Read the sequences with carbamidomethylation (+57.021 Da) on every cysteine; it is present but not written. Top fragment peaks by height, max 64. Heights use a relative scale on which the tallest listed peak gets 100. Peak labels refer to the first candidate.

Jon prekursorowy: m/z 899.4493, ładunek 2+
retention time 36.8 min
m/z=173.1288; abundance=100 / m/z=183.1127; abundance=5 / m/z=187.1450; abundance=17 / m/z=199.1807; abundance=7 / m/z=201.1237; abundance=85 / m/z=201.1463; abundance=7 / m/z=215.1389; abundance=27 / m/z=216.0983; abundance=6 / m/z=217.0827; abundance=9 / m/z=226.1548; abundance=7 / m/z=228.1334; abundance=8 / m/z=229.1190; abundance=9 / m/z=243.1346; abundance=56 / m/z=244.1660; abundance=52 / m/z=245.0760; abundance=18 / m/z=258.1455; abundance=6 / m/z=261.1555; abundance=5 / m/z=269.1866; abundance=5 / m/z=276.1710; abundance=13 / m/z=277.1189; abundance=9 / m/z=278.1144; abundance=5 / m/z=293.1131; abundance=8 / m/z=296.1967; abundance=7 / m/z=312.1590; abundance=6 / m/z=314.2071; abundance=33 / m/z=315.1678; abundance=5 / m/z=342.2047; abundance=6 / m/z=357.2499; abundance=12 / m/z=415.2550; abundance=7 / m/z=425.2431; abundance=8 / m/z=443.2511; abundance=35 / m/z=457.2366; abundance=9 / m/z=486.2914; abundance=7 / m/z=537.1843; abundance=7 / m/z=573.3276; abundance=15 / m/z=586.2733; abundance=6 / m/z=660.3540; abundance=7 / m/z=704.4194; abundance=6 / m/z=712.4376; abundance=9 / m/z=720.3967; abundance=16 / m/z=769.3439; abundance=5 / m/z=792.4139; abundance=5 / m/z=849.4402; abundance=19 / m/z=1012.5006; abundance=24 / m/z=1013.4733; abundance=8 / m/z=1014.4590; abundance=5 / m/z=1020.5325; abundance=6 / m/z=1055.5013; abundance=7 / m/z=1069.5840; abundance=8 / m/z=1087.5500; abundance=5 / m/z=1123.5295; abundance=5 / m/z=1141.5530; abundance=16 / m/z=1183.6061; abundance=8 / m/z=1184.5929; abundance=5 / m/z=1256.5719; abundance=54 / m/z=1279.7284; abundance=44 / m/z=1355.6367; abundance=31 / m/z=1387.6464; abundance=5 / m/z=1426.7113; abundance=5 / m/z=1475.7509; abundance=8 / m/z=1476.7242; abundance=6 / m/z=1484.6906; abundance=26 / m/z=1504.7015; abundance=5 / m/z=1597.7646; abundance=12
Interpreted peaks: a2 at 173.13, b2-H2O at 183.11, b2 at 201.12, int(LE-CO) at 215.14, int(SE) at 217.08, y2-H2O at 226.15, int(EV) at 229.12, int(LE) at 243.13, y2 at 244.17, int(DE) at 245.08, int(EF) at 277.12, int(EY) at 293.11, b3-H2O at 296.20, b3 at 314.21, int(LEV) at 342.20, y3 at 357.25, a4 at 415.26, b4-H2O at 425.24, b4 at 443.25, y4 at 486.29, int(DEYE) at 537.18, y5 at 573.33, y6 at 720.40, y7 at 849.44, y8 at 1012.50, y9-H2O at 1123.53, y9 at 1141.55, y10 at 1256.57, y11 at 1355.64, y12 at 1484.69, y13 at 1597.76
Call: SILEVDEYEFSELPK [99%]
Mods: none
Chemical formula: C82H124N16O29
Precursor mass error: +6.7 ppm
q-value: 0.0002
Order not fixed by the main ion series: S1-I2, P14-K15

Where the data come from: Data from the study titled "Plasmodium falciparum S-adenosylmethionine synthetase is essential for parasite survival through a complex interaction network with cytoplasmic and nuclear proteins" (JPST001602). The digestion used trypsin. The experiment used HCD for fragmentation.